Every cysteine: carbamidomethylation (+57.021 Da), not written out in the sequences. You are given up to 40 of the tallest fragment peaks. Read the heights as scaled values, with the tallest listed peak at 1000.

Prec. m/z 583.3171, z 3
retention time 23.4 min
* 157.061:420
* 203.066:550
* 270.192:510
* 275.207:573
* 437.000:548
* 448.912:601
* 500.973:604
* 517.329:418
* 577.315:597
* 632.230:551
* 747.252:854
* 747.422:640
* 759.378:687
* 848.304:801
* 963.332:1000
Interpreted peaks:
mz,ion
275.207,y2 +KK
517.329,y4 +IE
747.422,y6 +TE
270.192,b2 +LR
759.378,b6
577.315,precursor-H2O^3
Proposed peptide: LRPNYDK[GG]TEIEKK (fairly high, 90%)
Modifications: a diglycine remnant of ubiquitin on K7 | Formula: C76H126N22O25 | Error: +1.7 ppm | Organism: Mus musculus | Measured neutral mass: 1746.929 Da | Stretches of unproven order: L1-R2, P3-D6, T8-E9, I10-E11

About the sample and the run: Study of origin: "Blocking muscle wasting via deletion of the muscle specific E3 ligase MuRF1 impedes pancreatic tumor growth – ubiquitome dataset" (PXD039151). The sample was taken from Mus musculus. Experimental condition: material: tibialis anterior muscle (pooled); extract: diGly (K-ε-GG) ubiquitin remnant peptide enrichment. Digest: trypsin. Measured on Orbitrap Fusion Lumos (HCD).